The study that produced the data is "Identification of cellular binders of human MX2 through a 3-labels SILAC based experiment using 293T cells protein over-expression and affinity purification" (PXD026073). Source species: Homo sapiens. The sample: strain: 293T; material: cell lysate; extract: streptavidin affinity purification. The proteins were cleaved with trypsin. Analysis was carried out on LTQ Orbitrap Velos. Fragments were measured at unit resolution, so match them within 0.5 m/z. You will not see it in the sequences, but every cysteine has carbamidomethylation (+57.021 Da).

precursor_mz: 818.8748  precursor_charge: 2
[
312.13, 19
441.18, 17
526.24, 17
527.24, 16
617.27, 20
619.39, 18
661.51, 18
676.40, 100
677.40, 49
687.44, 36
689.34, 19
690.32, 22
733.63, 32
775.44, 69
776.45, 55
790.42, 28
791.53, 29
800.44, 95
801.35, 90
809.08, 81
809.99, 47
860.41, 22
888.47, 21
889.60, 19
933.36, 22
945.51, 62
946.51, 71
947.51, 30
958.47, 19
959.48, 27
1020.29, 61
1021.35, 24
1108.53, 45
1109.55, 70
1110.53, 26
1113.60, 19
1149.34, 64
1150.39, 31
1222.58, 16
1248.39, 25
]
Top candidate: PGSFVESDMFVEHR, probability 0.99
Molecular formula: C72H105N19O23S; Bonds covered: 7 of 13; Protein match: Propionyl-CoA carboxylase beta chain, mitochondrial (PCCB, P05166); Position in protein: 76-89; Measured neutral mass: 1635.735 Da; Order taken from the database: P1-F4, D8-M9, F10-V11, H13-R14
Peak labels: y2 (312.13); y3 (441.18); b6 (617.27); y5 (687.44); y11-H2O 2+ (689.34); y7 (933.36); y8 (1020.29); y8 isotope (1021.35); y9 (1149.34); y9 isotope (1150.39); y10 (1248.39)